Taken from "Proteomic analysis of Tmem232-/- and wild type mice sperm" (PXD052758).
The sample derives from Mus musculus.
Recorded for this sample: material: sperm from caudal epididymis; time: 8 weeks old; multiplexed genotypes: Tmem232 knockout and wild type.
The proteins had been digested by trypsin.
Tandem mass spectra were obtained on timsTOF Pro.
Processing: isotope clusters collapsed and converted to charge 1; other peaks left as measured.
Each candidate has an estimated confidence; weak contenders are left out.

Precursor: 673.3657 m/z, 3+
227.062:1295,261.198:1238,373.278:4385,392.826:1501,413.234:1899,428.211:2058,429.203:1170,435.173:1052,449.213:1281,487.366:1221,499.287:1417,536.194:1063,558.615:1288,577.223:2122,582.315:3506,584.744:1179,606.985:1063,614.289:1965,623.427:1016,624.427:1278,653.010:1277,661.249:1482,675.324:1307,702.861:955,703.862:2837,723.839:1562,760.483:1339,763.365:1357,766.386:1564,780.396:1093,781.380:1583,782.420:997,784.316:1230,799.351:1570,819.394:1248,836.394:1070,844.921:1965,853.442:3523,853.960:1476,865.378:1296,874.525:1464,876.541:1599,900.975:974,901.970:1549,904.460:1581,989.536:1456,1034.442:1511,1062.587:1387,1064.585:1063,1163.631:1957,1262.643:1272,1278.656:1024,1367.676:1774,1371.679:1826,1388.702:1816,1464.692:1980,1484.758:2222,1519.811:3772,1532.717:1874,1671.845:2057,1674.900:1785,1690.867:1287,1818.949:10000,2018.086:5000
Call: AKLDALQDTGMNHHLLLK 99%
Calculated monoisotopic mass: 2017.0779 Da | Backbone bonds with an ion: 12 of 17 | From protein: Nucleobindin-2 (Nucb2, P81117) | Taxon: Mus musculus | Precursor neutral mass: 2017.075 Da
Interpreted peaks: y3 +LLK 373.28, y5 +HL 623.43, y6 +H 760.48, y7 +N 874.53, y9 +GM 1062.59, y10 +T 1163.63, y10^2+ 582.32, y11 +D 1278.66, y12^2+ +Q 703.86, y13 +L 1519.81, y15^2+ +DA 853.44, y16 +L 1818.95, y16^3+ 606.99, b5 499.29, b14 1532.72, y12-H2O 1388.70, y15-NH3^2+ 844.92, y16-H2O^2+ 900.98, precursor 2018.09, int(DALQ) 428.21